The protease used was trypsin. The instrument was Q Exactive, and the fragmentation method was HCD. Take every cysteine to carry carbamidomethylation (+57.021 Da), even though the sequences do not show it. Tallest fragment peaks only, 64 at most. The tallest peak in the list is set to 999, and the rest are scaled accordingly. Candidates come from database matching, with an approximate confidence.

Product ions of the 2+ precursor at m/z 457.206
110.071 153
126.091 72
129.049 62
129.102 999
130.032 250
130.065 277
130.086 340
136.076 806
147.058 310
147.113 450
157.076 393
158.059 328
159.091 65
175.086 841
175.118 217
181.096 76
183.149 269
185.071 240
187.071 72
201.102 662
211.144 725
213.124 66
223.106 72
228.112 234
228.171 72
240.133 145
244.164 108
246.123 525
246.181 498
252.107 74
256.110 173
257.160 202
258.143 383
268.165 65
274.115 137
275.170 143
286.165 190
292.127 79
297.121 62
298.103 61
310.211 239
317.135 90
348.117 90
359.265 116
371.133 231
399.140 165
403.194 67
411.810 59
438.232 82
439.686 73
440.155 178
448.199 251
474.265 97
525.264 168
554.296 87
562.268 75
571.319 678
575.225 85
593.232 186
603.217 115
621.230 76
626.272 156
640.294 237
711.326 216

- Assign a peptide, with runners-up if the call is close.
  * W[+15.9949]ADSYQK, 90%

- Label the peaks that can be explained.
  [(129.102, "y1-H2O"), (130.086, "y1-NH3"), (136.076, "immonium Y"), (147.113, "y1"), (159.091, "immonium W"), (175.086, "a1"), (246.123, "a2"), (256.110, "b2-H2O"), (257.160, "y2-H2O"), (258.143, "y2-NH3"), (274.115, "b2"), (275.170, "y2"), (371.133, "b3-H2O"), (438.232, "y3"), (448.199, "p-H2O(2+)"), (525.264, "y4"), (621.230, "b5-H2O"), (640.294, "y5"), (711.326, "y6")]

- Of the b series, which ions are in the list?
  b2.

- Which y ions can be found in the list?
  y1, y2, y3, y4, y5 and y6.